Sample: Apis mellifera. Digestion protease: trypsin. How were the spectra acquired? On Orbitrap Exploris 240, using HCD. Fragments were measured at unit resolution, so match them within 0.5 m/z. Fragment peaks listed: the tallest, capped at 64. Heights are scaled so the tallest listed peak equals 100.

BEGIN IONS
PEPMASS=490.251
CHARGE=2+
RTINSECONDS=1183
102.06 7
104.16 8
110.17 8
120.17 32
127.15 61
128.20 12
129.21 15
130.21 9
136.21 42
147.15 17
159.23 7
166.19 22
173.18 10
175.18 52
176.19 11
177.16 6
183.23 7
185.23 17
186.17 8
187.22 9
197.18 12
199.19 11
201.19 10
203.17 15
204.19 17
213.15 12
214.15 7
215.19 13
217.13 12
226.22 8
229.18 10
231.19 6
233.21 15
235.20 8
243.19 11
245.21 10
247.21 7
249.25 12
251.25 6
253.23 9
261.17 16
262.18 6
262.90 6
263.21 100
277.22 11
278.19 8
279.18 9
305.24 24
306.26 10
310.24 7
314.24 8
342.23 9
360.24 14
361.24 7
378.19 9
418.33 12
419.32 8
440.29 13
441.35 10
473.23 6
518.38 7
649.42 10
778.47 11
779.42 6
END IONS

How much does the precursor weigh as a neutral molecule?
That works out to 978.487 Da: (m/z − 1.00728) × 2.

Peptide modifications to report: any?
No reportable modification.

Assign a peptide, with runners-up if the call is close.
AMEMVLTGK 0.99

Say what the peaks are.
175.18 a2; 305.24 y3; 204.19 y2; 147.15 y1; 203.17 b2; 418.33 y4; 314.24 b3-H2O; 104.16 immonium M

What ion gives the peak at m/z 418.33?
mz=418.33; ion=y4; description=the last 4 residues (LTGK), charge 1+

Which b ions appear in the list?
b2.

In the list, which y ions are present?
y1, y2, y3 and y4.